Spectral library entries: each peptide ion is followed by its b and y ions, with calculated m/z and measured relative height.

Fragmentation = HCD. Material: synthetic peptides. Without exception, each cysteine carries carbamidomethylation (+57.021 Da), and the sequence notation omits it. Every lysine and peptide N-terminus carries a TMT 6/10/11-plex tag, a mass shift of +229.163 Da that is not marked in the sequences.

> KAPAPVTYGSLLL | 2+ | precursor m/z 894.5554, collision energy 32
245.19 7 y2
511.84 21 b6(2+)
562.37 35 b7(2+)
587.43 8 b1
643.90 19 b8(2+)
658.47 10 b2
672.41 48 b9(2+)
715.92 100 b10(2+)
772.47 32 b11(2+)
826.56 12 b4
829.01 15 b12(2+)
1022.68 7 b6
1123.72 4 b7
1286.79 2 b8
1343.81 2 b9
1430.84 2 b10

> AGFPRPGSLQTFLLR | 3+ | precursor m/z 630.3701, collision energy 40
120.08 55 Imm-F
175.12 100 y1
288.20 10 y2
301.21 13 b1
358.23 35 b2
379.73 25 b5(2+)
401.29 8 y3
456.77 2 b7(2+)
500.28 10 b8(2+)
505.30 77 b3
548.36 11 y4
556.82 19 b9(2+)
566.33 7 y10(2+)
602.35 8 b4
620.85 34 b10(2+)
671.38 50 b11(2+)
692.91 8 y12(2+)
744.91 42 b12(2+)
758.45 3 b5
766.44 2 y13(2+)
777.46 21 y6
794.95 10 y14(2+)
801.45 18 b13(2+)
858.00 11 b14(2+)
890.55 12 y7
912.53 1 b7
977.58 12 y8
1034.60 19 y9
1112.64 2 b9
1131.65 78 y10
1240.70 1 b10
1341.75 3 b11
1488.82 2 b12
1531.87 3 y13

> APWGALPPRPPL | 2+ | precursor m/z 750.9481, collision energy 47
132.10 2 y1
229.15 80 y2
301.21 88 b1
326.21 100 y3
398.26 9 b2
482.31 7 y4
579.36 9 y5
584.34 7 b3
641.36 40 b4
676.41 41 y6
685.40 5 b11(2+)
712.40 53 b5
789.50 7 y7
825.48 14 b6
860.54 5 y8
917.56 17 y9
1019.59 2 b8
1103.64 8 y10
1200.69 15 y11
1272.74 2 b10

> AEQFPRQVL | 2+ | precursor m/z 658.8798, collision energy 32
132.10 5 y1
231.17 12 y2
301.21 27 b1
359.23 4 y3
430.25 47 b2
479.77 75 b6(2+)
543.80 34 b7(2+)
558.31 45 b3
593.33 51 b8(2+)
612.38 27 y5
705.38 100 b4
759.45 9 y6
887.51 25 y7
958.53 3 b6
1016.55 19 y8

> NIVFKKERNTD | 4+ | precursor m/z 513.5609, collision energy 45
134.04 8 y1
235.09 12 y2
344.21 100 b1
457.30 82 b2
505.24 18 y4
516.34 17 b7(3+)
530.85 10 b5(2+)
532.32 4 y9(3+)
556.37 29 b3
570.01 11 y10(3+)
634.28 6 y5
674.90 5 y7(2+)
703.43 9 b4
748.44 5 y8(2+)
774.00 3 b7(2+)
797.97 5 y9(2+)